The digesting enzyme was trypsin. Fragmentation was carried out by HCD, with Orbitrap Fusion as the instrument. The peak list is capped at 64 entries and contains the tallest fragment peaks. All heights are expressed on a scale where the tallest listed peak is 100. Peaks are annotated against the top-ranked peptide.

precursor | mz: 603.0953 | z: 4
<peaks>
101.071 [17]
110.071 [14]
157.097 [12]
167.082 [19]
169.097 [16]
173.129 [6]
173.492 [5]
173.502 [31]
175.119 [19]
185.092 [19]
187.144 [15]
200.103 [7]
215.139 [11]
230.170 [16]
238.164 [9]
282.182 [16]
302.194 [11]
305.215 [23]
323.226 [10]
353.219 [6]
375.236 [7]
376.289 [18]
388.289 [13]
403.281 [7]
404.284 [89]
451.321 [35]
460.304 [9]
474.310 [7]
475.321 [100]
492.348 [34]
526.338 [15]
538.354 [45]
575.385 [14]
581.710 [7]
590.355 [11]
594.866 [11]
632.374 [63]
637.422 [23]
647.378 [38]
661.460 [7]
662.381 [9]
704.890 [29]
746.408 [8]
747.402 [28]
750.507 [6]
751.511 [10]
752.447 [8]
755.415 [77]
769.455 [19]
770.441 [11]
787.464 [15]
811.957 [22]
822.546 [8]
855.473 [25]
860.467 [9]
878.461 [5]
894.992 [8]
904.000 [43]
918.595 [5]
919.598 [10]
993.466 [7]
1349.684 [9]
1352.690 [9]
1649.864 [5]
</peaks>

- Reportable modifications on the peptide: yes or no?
  Yes, the peptide is modified: a TMTpro tag on the N-terminus and a TMTpro tag on K10.

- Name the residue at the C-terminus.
  R, that is, arginine.

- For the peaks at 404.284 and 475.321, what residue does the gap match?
  The spacing comes out at 71.037. That corresponds to alanine (A), residue mass 71.037.

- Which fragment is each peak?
    175.119 y1 +R
  375.236 y3 +TV
  632.374 y6 +GTV
  747.402 y7 +D
  590.355 y8++ +K(tmtpro)
  647.378 y9++ +N
  704.890 y10++ +D
  755.415 y11++ +T
  811.957 y12++ +I
  855.473 y13++ +S
  904.000 y14++ +P
  404.284 b1 +(tmtpro)-V
  475.321 b2 +A
  787.464 b5 +QPS
  746.408 y11-H2O++
  894.992 y14-H2O++
  769.455 b5-H2O
  770.441 b5-NH3
  376.289 a1
  575.385 a3
  157.097 PS-CO internal
  167.082 PS-H2O internal
  185.092 PS internal
  187.144 IT-CO internal
  200.103 AQ internal
  215.139 IT internal
  662.381 DNK(tmtpro) internal
  101.071 imm Q
  305.215 intact tag

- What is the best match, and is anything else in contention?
  (tmtpro)-VAQPSITDNK(tmtpro)DGTVTVR
Estimated confidence: 0.99